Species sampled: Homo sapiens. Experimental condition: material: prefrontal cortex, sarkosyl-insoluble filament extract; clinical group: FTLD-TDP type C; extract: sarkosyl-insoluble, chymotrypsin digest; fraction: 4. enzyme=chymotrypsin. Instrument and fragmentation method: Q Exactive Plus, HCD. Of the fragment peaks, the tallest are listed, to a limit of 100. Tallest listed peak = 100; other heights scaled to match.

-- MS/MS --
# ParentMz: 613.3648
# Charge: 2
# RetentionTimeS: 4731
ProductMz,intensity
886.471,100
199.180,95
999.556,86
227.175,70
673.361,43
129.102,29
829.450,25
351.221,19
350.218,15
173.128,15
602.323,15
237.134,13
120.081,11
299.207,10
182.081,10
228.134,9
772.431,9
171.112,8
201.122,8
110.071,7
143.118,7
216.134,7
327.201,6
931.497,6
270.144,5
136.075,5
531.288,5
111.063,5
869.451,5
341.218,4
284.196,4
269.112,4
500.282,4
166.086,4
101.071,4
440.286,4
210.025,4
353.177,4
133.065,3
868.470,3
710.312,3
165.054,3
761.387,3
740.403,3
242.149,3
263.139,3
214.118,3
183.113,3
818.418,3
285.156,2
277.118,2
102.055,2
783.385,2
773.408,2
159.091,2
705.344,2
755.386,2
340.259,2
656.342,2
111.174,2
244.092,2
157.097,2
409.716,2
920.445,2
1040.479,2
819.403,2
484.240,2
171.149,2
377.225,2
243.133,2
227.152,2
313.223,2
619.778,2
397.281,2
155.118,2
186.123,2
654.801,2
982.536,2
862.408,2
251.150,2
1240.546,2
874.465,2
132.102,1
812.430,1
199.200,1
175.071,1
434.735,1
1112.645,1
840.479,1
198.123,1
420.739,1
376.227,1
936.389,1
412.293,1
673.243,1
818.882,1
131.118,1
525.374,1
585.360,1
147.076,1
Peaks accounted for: 101.071 -> Q immonium; 129.102 -> GV-CO internal; 132.102 -> y1; 143.118 -> IG-CO internal; 157.097 -> GV internal; 171.112 -> IG internal; 199.180 -> a2; 214.118 -> GGV internal; 227.175 -> b2; 228.134 -> IGG internal; 242.149 -> y2-H2O; 243.133 -> y2-NH3; 244.092 -> DQ internal; 284.196 -> IIG internal; 285.156 -> GGVA internal; 327.201 -> IGGV internal; 340.259 -> b3; 341.218 -> IIGG internal; 397.281 -> b4; 434.735 -> y9-H2O++; 500.282 -> y10++; 531.288 -> y4; 602.323 -> y5; 656.342 -> y6-NH3; 673.361 -> y6; 772.431 -> y7; 812.430 -> y8-NH3; 829.450 -> y8; 868.470 -> y9-H2O; 869.451 -> y9-NH3; 886.471 -> y9; 982.536 -> y10-NH3; 999.556 -> y10; 1112.645 -> y11
Candidate sequences:
1. LIIGGVAARDQL	99%
Molecular formula: C54H96N16O16 | Theoretical neutral mass: 1224.7190 Da | Precursor mass error: -3.2 ppm | Intensity explained: 69% | Cleavages seen: 9 of 11 | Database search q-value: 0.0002 | Protein: ATP-dependent RNA helicase DDX1 (DDX1, Q92499) | Location: 322-333 | Organism: Homo sapiens | Neutral mass: 1224.715 Da | Residues the ladder does not order: R9-Q11